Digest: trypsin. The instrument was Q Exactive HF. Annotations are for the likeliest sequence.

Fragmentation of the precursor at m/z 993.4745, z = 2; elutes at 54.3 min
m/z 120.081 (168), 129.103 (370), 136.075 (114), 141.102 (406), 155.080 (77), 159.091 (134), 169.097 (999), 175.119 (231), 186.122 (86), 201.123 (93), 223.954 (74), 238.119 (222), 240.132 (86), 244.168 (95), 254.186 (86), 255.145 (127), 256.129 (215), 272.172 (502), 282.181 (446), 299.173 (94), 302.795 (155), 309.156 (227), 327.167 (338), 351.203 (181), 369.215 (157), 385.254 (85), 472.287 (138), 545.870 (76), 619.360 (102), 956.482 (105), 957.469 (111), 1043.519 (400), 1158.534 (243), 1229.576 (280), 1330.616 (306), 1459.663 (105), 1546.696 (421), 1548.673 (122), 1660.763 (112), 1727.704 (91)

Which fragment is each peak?
- immonium F, 120.08
- immonium Y, 136.08
- internal AP-28, 141.10
- internal AP, 169.10
- y1, 175.12
- internal LS, 201.12
- b3-18, 238.12
- internal APA, 240.13
- y2-17, 255.15
- b3, 256.13
- y2, 272.17
- internal PAL, 282.18
- a4, 299.17
- b4-18, 309.16
- b4, 327.17
- internal PALS, 369.22
- y3, 385.25
- y4, 472.29
- y5, 619.36
- y8, 956.48
- y9, 1043.52
- y10, 1158.53
- y11, 1229.58
- y12, 1330.62
- y13, 1459.66
- y14, 1546.70

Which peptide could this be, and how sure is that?
SAPALSETADSSSYFSIPR
Assignment confidence: 99%

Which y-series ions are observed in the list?
y1, y2, y3, y4, y5, y8, y9, y10, y11, y12, y13 and y14.

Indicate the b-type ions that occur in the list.
b3 and b4.

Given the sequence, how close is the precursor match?
The deviation from the calculated m/z of 993.4762 is -1.7 ppm.

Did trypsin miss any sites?
No missed cleavages.